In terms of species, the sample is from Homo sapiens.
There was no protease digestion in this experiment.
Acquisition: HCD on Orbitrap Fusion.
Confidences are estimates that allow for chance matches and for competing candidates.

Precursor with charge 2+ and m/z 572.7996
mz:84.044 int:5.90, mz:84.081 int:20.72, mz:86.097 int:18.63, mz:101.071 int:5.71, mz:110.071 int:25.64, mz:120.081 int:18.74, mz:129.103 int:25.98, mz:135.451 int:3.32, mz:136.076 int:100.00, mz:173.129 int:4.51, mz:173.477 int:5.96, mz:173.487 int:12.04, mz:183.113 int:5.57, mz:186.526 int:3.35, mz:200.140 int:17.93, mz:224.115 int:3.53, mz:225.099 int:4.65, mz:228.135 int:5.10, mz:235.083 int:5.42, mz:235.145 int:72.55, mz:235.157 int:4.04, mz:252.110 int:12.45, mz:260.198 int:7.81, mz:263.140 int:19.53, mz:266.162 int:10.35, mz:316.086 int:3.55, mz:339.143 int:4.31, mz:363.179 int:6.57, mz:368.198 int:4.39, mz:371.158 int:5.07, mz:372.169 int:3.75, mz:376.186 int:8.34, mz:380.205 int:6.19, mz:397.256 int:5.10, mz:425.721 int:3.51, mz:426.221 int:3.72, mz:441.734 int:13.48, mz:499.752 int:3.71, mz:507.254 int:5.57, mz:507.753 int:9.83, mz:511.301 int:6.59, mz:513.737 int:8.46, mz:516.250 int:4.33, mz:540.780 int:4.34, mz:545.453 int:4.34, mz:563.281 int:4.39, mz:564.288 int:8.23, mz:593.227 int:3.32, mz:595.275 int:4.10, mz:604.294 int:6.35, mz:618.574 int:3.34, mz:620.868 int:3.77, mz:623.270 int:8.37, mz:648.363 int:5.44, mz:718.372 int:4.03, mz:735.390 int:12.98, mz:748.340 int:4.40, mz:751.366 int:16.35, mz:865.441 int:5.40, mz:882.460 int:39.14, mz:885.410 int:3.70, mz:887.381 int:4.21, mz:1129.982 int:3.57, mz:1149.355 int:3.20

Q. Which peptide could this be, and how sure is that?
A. YVFSHNHKL (0.99)

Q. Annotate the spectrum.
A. immonium K-NH3 at 84.081, immonium L/I at 86.097, immonium H at 110.071, immonium F at 120.081, immonium Y at 136.076, int HN-CO at 224.115, int SH at 225.099, a(2) at 235.145, int HN at 252.110, y(2) at 260.198, b(2) at 263.140, int HK at 266.162, int SHN at 339.143, y(6)++ at 368.198, int FSH at 372.169, int NHK at 380.205, y(3) at 397.256, y(7)++ at 441.734, b(8)++ at 507.254, y(4) at 511.301, precursor-NH3++ at 564.288, y(5) at 648.363, y(6)-NH3 at 718.372, y(6) at 735.390, b(6) at 748.340, y(7)-NH3 at 865.441, y(7) at 882.460, b(7) at 885.410

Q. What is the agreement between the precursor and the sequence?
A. Compared with the calculated m/z (572.7985), the error amounts to +1.9 ppm.